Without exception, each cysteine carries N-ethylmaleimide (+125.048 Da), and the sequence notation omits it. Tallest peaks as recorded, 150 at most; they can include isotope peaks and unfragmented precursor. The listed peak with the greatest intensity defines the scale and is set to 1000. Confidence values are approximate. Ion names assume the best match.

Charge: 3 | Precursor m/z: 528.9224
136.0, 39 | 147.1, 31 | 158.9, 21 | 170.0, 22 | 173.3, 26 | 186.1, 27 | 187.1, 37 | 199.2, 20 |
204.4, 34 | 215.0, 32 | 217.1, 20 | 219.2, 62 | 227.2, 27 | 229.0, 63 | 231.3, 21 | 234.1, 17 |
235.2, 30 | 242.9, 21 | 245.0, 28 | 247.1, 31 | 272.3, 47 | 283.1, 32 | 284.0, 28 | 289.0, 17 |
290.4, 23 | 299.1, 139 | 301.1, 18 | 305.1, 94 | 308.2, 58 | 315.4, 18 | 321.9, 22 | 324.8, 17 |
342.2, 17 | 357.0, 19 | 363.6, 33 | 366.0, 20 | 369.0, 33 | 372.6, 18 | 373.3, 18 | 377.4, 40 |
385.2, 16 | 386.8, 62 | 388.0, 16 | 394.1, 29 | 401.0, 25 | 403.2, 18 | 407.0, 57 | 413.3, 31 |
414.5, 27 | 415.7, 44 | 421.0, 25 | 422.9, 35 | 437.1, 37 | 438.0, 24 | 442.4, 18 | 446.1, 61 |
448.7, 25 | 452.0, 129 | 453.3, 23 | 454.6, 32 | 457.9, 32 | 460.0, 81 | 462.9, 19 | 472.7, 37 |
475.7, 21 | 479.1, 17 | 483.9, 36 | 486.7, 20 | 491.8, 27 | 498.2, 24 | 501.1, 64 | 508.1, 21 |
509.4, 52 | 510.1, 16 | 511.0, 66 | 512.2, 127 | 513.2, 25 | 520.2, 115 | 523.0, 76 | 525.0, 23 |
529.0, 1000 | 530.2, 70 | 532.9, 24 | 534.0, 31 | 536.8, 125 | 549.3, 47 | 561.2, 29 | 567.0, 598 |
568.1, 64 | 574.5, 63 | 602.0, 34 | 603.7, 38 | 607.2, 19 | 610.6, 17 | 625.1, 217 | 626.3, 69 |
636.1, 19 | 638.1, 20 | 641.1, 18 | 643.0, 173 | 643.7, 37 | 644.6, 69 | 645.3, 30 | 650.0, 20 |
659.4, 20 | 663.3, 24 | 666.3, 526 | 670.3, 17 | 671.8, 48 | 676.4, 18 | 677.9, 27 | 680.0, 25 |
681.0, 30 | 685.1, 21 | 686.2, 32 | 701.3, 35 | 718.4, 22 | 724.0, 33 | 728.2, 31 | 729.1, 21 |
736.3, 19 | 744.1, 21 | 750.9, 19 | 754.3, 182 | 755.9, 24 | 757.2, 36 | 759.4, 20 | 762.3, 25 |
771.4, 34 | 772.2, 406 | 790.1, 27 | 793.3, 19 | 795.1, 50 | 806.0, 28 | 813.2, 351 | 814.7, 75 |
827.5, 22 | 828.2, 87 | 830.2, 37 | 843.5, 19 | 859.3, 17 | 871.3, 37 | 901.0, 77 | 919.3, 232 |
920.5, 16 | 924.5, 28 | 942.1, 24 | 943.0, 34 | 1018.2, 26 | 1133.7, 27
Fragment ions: 305.1 y3, 452.0 y4, 666.3 y6, 813.2 y7, 407.0 y7²⁺, 245.0 b2, 401.0 b3, 643.0 b5, 772.2 b6, 386.8 b6²⁺, 919.3 b7, 460.0 b7²⁺, 509.4 b8²⁺, 512.2 b4-H2O, 625.1 b5-H2O, 754.3 b6-H2O, 567.0 y5 or b9²⁺, 523.0 prec-H2O³⁺, 513.2 b4-H2O M+1, 626.3 b5-H2O M+1
Plausible peptides: {"EDREIEFVDFTGK": "99%"}
Modified residues: none
Molecular formula: C70H105N17O25
Mass error: -0.9 ppm
Precursor neutral mass: 1583.745 Da
Stretches of unproven order: E1-D2, E4-I5, T11-K13

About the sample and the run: The peptides come from proteins digested with trypsin. Recorded with HCD fragmentation (instrument: Orbitrap Fusion Lumos). The fragment scans are low resolution (about ±0.5 m/z).